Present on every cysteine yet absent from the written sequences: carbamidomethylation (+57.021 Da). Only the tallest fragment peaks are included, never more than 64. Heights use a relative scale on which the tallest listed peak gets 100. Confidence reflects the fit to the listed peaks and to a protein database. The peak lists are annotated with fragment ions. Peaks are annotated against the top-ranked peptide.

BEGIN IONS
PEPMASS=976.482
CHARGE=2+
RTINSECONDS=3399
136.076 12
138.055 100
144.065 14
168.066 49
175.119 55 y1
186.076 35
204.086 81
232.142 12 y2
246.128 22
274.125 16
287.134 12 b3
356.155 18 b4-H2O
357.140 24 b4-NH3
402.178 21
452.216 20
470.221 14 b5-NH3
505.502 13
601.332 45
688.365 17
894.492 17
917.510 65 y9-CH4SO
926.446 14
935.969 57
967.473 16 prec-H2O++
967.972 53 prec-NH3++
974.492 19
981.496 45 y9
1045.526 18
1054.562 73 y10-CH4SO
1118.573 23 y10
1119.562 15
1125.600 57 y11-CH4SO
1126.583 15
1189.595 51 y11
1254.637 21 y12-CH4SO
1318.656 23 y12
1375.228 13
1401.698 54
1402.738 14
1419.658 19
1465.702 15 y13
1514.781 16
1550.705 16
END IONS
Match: QSASLFEAHSSTLTM(ox)IGR
Est. probability: 0.90
Also possible: -
Mods: oxidation on M15; Elemental formula: C82H134N24O29S; Theoretical neutral mass: 1950.9469 Da; Stretches of unproven order: Q1-A3, S4-L5, S10-I16

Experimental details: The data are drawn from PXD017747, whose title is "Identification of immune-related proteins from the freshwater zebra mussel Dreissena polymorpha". The specimen is from Dreissena polymorpha. Enzyme used for proteolysis: trypsin. Measurements were performed with Q Exactive HF as the instrument.